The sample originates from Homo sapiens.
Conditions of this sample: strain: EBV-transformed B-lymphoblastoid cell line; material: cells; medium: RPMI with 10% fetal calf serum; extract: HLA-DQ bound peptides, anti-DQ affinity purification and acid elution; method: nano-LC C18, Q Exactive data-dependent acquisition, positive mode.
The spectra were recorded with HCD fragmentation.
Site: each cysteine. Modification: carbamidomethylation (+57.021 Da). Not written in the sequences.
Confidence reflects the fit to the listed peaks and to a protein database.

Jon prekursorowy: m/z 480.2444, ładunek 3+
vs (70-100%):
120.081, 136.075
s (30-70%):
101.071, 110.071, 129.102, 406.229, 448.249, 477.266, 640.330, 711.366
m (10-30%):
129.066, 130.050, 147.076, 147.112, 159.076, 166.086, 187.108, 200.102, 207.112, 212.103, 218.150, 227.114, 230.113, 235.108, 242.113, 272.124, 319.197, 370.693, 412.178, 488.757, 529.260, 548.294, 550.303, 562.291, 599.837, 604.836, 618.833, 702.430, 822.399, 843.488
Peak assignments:
- 147.112: y1
- 218.150: y2
- 319.197: y3
- 406.229: y4
- 477.266: y5
- 640.330: y6
- 711.366: y7
- 272.124: b3
- 529.260: b6
- 822.399: y8-NH3
- 129.102: a2
- 129.066: internal-GA
- 159.076: internal-TG
- 200.102: internal-AQ
- 207.112: internal-AY-CO
- 212.103: internal-TGA-H2O
- 230.113: internal-TGA
- 235.108: internal-AY
- 101.071: immonium Q
- 136.075: immonium Y
Rank 1: VGDVTGAQAYASTAK (99%)
Modifications: none; Elemental formula: C61H99N17O23; Matched intensity: 54%; Stretches of unproven order: V1-D3, V4-G6, A7-Q8